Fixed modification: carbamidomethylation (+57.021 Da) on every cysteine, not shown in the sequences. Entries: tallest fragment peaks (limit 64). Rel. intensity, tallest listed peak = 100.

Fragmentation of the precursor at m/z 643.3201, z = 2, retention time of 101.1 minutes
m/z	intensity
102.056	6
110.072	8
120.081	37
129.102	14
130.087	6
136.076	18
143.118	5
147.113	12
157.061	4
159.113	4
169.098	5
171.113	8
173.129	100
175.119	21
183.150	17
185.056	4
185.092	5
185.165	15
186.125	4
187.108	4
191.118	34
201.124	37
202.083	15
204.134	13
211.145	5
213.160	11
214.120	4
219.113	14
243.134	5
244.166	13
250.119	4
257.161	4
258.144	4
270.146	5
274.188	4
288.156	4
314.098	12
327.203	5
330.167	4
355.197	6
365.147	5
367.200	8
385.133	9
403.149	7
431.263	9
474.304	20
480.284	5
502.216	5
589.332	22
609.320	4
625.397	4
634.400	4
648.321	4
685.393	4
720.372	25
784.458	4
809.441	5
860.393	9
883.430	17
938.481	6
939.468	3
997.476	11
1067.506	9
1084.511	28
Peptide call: AFEESLELYGK [99%]
Mods: none; Theoretical neutral mass: 1284.6238 Da; Bond coverage: 8 of 10; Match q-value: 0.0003
Fragment assignments:
imm E 102.056
imm F 120.081
y1-H2O+ 129.102
y1-NH3+ 130.087
imm Y 136.076
y1+ 147.113
y2-H2O+ 186.125
y2-NH3+ 187.108
a2+ 191.118
y2+ 204.134
b2+ 219.113
internal ESL 330.167
y3+ 367.200
y4+ 480.284
y5+ 609.320
y7+ 809.441
y8+ 938.481

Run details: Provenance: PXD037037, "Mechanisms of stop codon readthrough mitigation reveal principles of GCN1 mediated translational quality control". Species listed for the study: Caenorhabditis elegans and Homo sapiens. The proteins underwent trypsin digestion. Mass spectrometer Q Exactive HF, fragmentation HCD.